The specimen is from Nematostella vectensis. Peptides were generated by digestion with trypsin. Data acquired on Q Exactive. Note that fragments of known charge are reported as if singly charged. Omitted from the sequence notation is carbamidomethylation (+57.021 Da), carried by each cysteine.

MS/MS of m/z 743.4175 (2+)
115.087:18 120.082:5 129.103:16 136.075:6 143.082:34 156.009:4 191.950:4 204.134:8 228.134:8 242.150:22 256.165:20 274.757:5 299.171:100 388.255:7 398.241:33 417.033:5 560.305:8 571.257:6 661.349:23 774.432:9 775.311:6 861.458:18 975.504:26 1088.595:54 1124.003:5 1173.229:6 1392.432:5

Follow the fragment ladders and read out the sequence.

The uncharged mass of the precursor at m/z 743.4175 (2+) is 1484.820 Da.

Take water plus a proton (19.018) as the start and read the y series from the C-terminus:
y2 204.134: +185.116 = maybe G + K; order not shown
y4 388.255: +184.121 = maybe A + L/I; order not shown
y6 560.305: +172.050 = maybe D + G; order not shown
y7 661.349: +101.044 = T
y8 774.432: +113.083 = L/I
y9 861.458: +87.026 = S
y10 975.504: +114.046 = N
y11 1088.595: +113.091 = L/I
Interval from the last y ion to the full peptide (MH+): 397.23 = an unassigned stretch

b-ion ladder, read starting at the N-terminus, from a single proton (1.007):
b(n) 143.082: +142.075 = possibly A + A
b(n) 242.150: +99.068 = V
b(n) 299.171: +57.021 = G
b(n) 398.241: +99.070 = V

That gives <142.075>VGVLNSLT<172.050><184.121><185.116>; these steps do not settle the rest. Read L as L or I.

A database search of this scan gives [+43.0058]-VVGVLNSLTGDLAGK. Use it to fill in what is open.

[+43.0058]-V weighs 142.074, for the gap of 142.075.
GD weighs 172.048, for the gap of 172.050.
LA weighs 184.121, for the gap of 184.121.
GK weighs 185.116, for the gap of 185.116.
Whole peptide: calculated 1484.820 Da, measured 1484.820.

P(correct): 90%
Labelled peaks: 115.087 a1; 129.103 y1-H2O; 143.082 b1; 204.134 y2; 228.134 internal-LN; 242.150 b2; 256.165 internal-VGV; 299.171 b3; 388.255 y4; 398.241 b4; 560.305 y6; 661.349 y7; 774.432 y8; 861.458 y9; 975.504 y10; 1088.595 y11